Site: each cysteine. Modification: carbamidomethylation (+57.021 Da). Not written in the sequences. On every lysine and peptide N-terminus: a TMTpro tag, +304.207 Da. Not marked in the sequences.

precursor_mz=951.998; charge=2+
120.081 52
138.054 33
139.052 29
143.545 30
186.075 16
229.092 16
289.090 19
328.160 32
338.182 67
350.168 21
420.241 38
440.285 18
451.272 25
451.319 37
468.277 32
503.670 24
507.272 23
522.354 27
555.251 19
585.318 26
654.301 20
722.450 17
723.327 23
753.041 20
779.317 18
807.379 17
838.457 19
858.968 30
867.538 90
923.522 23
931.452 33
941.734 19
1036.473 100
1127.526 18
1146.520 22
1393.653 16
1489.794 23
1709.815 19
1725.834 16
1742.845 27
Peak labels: 1036.47 -> b7, 120.08 -> imm. F, 420.24 -> b1, 451.32 -> y1, 522.35 -> y2, 507.27 -> b2
Proposed peptides:
1. DSIGDEDPFTAK (0.90)
Modified residues: only the fixed ones
Elemental formula: C71[13C]14H133N15[15N]4O29
Species: Homo sapiens

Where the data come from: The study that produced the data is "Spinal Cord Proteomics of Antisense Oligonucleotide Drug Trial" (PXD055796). The sample derives from Homo sapiens. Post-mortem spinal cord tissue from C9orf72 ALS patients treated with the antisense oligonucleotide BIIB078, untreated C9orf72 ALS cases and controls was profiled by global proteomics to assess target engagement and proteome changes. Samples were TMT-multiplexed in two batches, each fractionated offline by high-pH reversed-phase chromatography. Sample details: run type: fraction series; material: spinal cord tissue; extract: high-pH reversed-phase peptide fraction; fraction: 49. Digestion protease: trypsin. The instrument was Orbitrap Astral, and the fragmentation method was HCD.